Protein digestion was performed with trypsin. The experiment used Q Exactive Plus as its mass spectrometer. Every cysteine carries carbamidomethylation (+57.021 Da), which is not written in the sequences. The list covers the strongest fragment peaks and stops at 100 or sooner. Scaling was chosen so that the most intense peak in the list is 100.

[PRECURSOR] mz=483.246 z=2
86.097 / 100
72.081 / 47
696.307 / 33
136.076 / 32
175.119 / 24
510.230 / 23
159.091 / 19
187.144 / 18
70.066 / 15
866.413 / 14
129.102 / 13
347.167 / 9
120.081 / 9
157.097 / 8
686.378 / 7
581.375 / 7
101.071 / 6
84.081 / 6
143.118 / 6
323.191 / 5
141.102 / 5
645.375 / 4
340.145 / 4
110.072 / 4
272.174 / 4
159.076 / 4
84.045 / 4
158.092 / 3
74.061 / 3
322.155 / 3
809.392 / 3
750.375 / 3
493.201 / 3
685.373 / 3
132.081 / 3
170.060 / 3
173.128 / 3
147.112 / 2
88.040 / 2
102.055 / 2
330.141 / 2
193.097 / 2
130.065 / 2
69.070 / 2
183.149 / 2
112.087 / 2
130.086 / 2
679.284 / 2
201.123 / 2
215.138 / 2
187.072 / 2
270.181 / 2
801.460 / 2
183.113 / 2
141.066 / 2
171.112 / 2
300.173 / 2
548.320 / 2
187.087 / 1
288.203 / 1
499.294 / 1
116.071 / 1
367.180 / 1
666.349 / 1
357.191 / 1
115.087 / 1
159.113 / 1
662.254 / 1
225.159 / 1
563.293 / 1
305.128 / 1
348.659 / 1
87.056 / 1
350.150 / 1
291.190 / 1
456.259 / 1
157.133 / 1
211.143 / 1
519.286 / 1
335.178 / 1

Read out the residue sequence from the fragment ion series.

Precursor m/z 483.246, charge 2+, neutral mass 964.477 Da.

y ions read from the C-terminal end; the starting point is water plus a proton (19.018):
y1 175.119: +156.101 = R
y3 347.167: +172.048 = tentatively D + G, order unknown
y4 510.230: +163.063 = Y
y5 696.307: +186.077 = W
y6 809.392: +113.085 = L/I
y7 866.413: +57.021 = G
From the last y ion to the intact peptide (MH+): 99.07 = V

The b-ion series, read from the N-terminus, with a start of 1.007 (one proton):
b ion 157.097: +156.090 = tentatively R, or G + V, order unknown
b ion 270.181: +113.084 = L/I
b ion 456.259: +186.078 = W

So far the sequence reads VGLWY[gap 172.048]R, with masses in place of the unread parts. L is written for L/I.

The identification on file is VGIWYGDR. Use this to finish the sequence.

172.048 = GD (calculated 172.048)
The whole peptide comes to 964.477 Da, against 964.477 measured.

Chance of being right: 0.99
Labelled peaks: 175.119 is y1, 347.167 is y3, 510.230 is y4, 696.307 is y5, 348.659 is y5^2, 809.392 is y6, 866.413 is y7, 157.097 is b2, 270.181 is b3, 456.259 is b4, 158.092 is y1-NH3, 330.141 is y3-NH3, 493.201 is y4-NH3, 679.284 is y5-NH3, 340.145 is y5-NH3^2, 129.102 is a2, 143.118 is internal GI-CO, 171.112 is internal GI, 322.155 is internal WY-CO, 350.150 is internal WY, 357.191 is internal GIW, 72.081 is immonium V, 86.097 is immonium L/I, 88.040 is immonium D, 112.087 is immonium R-NH3, 136.076 is immonium Y, 159.091 is immonium W